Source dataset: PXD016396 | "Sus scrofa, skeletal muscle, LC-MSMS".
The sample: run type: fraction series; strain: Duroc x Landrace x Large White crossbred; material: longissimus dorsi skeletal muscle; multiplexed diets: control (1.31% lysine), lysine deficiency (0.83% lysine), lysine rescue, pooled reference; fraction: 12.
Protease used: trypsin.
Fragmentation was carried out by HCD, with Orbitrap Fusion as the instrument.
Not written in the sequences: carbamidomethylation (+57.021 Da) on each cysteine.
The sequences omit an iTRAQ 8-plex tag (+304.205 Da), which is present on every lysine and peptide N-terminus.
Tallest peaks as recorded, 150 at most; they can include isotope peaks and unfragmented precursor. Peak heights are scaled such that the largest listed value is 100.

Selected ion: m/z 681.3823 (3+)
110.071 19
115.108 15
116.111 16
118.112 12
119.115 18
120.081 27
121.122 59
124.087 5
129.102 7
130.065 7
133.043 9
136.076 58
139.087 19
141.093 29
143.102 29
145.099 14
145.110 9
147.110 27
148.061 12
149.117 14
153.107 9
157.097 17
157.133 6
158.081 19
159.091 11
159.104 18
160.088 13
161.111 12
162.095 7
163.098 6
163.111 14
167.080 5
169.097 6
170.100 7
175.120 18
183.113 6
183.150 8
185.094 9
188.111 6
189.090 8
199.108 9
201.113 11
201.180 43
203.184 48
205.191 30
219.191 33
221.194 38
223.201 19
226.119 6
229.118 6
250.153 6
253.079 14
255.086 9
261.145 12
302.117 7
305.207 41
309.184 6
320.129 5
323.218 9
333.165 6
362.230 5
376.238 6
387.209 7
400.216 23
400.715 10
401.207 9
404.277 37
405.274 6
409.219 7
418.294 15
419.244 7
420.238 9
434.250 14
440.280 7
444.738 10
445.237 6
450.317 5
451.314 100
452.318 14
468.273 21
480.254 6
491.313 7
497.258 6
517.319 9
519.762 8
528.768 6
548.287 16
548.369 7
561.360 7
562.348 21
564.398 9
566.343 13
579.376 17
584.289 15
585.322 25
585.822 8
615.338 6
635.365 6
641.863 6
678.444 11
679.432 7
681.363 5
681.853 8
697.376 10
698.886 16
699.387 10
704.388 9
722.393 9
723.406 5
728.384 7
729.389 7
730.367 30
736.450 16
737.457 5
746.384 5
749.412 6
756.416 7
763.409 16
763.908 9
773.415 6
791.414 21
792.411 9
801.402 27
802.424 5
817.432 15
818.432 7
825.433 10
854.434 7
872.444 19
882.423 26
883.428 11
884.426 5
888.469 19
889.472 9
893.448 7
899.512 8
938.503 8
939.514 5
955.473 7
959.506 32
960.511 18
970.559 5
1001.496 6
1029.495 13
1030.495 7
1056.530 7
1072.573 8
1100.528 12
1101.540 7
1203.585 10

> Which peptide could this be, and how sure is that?
- NEPTAAAIAYGLDK (confidence 99%)

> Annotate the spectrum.
115.108	tag reporter
116.111	tag reporter
118.112	tag reporter
119.115	tag reporter
121.122	tag reporter
136.076	immonium Y
451.314	y1
452.318	y1 M+1
566.343	y2
679.432	y3
728.384	b4-H2O
729.389	b4-H2O M+1
736.450	y4
737.457	y4 M+1
817.432	b5
818.432	b5 M+1
888.469	b6
889.472	b6 M+1
899.512	y5
959.506	b7
960.511	b7 M+1
970.559	y6